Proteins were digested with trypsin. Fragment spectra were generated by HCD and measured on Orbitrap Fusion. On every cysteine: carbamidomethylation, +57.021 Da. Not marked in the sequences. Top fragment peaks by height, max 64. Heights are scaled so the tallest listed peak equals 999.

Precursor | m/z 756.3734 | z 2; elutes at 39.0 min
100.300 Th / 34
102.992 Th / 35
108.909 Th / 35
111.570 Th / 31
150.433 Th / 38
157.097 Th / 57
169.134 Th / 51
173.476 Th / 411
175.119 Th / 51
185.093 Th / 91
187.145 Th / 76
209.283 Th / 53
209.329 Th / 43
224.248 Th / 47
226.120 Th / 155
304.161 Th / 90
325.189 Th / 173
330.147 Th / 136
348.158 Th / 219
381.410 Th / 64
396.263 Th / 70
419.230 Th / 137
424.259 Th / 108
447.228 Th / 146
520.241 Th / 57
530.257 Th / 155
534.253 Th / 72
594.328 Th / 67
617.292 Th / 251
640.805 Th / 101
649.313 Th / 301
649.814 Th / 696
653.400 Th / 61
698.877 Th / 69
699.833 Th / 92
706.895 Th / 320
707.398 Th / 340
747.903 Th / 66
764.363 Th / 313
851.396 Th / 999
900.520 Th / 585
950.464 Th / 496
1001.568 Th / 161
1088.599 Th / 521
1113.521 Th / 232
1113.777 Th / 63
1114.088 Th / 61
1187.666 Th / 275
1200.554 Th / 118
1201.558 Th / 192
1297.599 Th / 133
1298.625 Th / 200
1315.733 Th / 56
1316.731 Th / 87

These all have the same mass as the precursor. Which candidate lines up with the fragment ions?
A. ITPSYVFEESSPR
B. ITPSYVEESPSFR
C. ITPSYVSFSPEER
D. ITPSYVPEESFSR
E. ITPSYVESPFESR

Result: C, ITPSYVSFSPEER.

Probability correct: 0.99
Assignments: 175.12 (y1); 187.15 (a2); 304.16 (y2); 330.15 (internal PSY-H2O); 348.16 (internal PSY); 447.23 (internal PSYV); 530.26 (y4); 534.25 (internal PSYVS); 617.29 (y5); 640.81 (y11-NH3^2+); 649.31 (y11^2+); 699.83 (y12^2+); 764.36 (y6); 851.40 (y7); 950.46 (y8); 1113.52 (y9); 1200.55 (y10); 1297.60 (y11)
Apparently also in the isolation window: VPQVSTPTLVEVSR (2+, m/z 756.43): 325.19 (b3); 424.26 (b4); 900.52 (y8); 1001.57 (y9); 1088.60 (y10); 1187.67 (y11); 1315.73 (y12)